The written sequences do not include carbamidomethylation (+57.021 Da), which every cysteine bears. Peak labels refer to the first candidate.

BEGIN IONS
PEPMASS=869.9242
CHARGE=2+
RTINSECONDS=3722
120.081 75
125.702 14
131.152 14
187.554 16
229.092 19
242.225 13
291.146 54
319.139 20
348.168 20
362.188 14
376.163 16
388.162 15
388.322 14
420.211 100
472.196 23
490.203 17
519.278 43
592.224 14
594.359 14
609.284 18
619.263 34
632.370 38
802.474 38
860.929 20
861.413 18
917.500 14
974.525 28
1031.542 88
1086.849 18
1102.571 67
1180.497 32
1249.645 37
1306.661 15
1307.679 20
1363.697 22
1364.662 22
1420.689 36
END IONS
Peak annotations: y11+ at 1306.661, y12+ at 1363.697, y13+ at 1420.689, b3+ at 319.139, b4+ at 376.163, a3+ at 291.146, a4+ at 348.168, precursor-H2O++ at 860.929, precursor-NH3++ at 861.413, internal GGN at 229.092, immonium F at 120.081
Candidates, best first:
* NFGGGNTAWEEKTLSK	low, 60%
* other	low, 40%
Neutral mass: 1737.834 Da

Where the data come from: The sample is from Homo sapiens. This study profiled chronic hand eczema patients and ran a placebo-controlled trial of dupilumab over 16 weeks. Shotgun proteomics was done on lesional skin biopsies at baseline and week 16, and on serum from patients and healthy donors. The sample: material: skin. The protein sample was treated with trypsin for digestion. Peptides were fragmented with HCD and the spectra were recorded on Orbitrap Exploris 480.